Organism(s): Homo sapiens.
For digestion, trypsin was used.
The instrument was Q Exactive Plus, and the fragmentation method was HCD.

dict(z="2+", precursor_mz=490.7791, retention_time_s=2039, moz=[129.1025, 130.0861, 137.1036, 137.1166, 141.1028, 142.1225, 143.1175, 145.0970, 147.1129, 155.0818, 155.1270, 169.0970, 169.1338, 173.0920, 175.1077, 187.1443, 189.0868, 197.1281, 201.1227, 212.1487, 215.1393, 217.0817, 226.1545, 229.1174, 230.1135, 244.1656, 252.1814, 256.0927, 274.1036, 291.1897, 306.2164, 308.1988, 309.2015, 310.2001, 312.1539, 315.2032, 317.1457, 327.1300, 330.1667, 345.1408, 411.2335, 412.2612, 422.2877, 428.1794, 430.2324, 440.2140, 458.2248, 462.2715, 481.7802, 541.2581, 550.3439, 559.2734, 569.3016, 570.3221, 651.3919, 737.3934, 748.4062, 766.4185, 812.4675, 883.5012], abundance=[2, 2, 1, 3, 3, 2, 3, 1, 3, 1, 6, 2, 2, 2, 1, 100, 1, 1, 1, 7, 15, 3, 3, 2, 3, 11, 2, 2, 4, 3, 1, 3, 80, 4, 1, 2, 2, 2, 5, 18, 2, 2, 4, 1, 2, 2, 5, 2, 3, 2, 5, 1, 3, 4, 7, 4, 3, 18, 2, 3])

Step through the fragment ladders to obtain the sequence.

In neutral form, the 2+ precursor at m/z 490.7791 has a mass of 979.544 Da.

y ladder as read from the C-terminus, with water plus a proton (19.018) as the base:
y1 155.1270: +136.1092 = K(+8.01)
y2 212.1487: +57.0217 = G
y3 309.2015: +97.0528 = P
y4 422.2877: +113.0862 = L/I
y ion 550.3439: +128.0562 = possibly Q, or A + G (order not shown)
y ion 651.3919: +101.0480 = T
y ion 766.4185: +115.0266 = D
From the last y ion to the whole peptide (MH+): 214.13 = possibly L/I + T (order not shown)

Series: b; read from: N-terminus; start: a proton (1.007):
b2 215.1393: +214.1320 = possibly L/I + T (order not shown)
b3 330.1667: +115.0274 = D
b ion 559.2734: +229.1067 = possibly Q + T (order not shown)

What the steps support is (214.1320 Da)DT(128.0562 Da)LPGK[Label:13C(6)15N(2)]; they leave the rest open. L stands for leucine or isoleucine, which have the same mass.

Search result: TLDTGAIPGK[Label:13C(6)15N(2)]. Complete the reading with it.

214.1320 Da is TL, whose residues add up to 214.132.
128.0562 Da is GA, whose residues add up to 128.059.
The whole peptide comes to 979.543 Da, against 979.544 measured.

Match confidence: 99%
Fragment ions:
187.14 → a(2)
309.20 → y(3)
766.42 → y(8)
345.14 → internal-DTGA
215.14 → b(2)
212.15 → y(2)
651.39 → y(7)
155.13 → y(1)
550.34 → y(6)
330.17 → b(3)
422.29 → y(4)
274.10 → internal-DTG
230.11 → internal-TGA
217.08 → internal-DT
291.19 → y(3)-H2O
748.41 → y(8)-H2O
137.12 → y(1)-H2O
541.26 → b(6)-H2O
229.12 → internal-LD
256.09 → internal-DTG-H2O
155.08 → internal-PG
201.12 → internal-LD-CO
197.13 → b(2)-H2O
559.27 → b(6)
189.09 → internal-DT-CO
312.15 → b(3)-H2O